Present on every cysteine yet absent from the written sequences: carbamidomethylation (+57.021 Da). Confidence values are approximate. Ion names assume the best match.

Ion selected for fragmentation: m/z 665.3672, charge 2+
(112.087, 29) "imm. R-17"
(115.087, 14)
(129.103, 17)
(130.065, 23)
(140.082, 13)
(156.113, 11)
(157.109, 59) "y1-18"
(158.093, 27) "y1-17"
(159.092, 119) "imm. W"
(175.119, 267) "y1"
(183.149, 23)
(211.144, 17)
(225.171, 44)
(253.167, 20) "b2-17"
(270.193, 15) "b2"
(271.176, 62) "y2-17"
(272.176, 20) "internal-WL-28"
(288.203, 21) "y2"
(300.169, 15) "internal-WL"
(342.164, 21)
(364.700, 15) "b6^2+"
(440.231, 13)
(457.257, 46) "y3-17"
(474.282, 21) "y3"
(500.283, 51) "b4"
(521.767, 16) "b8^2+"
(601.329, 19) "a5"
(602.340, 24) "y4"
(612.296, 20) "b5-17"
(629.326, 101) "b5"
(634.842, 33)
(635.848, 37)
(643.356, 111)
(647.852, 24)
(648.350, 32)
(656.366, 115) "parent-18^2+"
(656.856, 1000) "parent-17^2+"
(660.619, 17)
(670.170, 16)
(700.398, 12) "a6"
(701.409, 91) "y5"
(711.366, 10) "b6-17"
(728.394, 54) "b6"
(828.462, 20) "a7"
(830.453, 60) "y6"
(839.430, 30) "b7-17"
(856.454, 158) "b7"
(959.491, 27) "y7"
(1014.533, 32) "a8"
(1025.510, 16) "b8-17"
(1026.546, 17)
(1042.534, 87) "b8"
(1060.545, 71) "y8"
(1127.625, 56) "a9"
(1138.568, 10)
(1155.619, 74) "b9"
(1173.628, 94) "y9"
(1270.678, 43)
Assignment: RLTEEVQWLR
Estimated confidence: 99%
Calculated mass: 1328.7201 Da; Matched intensity: 85%; Cleavages seen: 9 of 9; Order taken from the database: none

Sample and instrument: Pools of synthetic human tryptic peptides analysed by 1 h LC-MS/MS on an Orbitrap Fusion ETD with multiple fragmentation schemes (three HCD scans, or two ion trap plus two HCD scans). Experimental condition: run type: standard. Fragmentation method: HCD. Source: synthetic peptides.